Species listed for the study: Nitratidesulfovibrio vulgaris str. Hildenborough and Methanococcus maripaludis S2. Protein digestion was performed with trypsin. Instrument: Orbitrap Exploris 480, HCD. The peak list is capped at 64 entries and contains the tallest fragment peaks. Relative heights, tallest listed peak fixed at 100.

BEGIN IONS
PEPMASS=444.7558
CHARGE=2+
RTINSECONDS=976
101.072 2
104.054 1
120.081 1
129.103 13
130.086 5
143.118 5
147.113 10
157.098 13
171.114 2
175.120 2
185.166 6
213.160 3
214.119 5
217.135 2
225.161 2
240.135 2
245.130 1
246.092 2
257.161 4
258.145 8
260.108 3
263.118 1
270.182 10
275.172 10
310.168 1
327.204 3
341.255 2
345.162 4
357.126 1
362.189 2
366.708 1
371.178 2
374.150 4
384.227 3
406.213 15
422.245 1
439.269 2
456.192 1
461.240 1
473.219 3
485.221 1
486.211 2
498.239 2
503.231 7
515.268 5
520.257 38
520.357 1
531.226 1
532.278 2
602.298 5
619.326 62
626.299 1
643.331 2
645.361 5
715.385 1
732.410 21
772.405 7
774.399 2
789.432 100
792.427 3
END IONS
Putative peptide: VGIVNMQK
Confidence in the match: 99%
PTMs: none
Formula: C38H69N11O11S
Theoretical neutral mass: 887.4899 Da
Bonds covered: 7 of 7
Protein match: Outer membrane protein OmpH, putative (DVU_2370, Q729I1)
Protein positions: 26-33
Species: Nitratidesulfovibrio vulgaris
Neutral mass: 887.497 Da
Annotated peaks:
147.113: y1
275.172: y2
406.213: y3
520.257: y4
619.326: y5
310.168: y5++
732.410: y6
366.708: y6++
789.432: y7
157.098: b2
270.182: b3
130.086: y1-NH3
257.161: y2-H2O
258.145: y2-NH3
503.231: y4-NH3
602.298: y5-NH3
715.385: y6-NH3
772.405: y7-NH3
129.103: a2
143.118: int. GI-CO
171.114: int. GI
185.166: int. IV-CO
213.160: int. IV
214.119: int. VN
246.092: int. NM
260.108: int. MQ
327.204: int. IVN
345.162: int. VNM
374.150: int. NMQ
384.227: int. GIVN
473.219: int. VNMQ
101.072: imm Q
104.054: imm M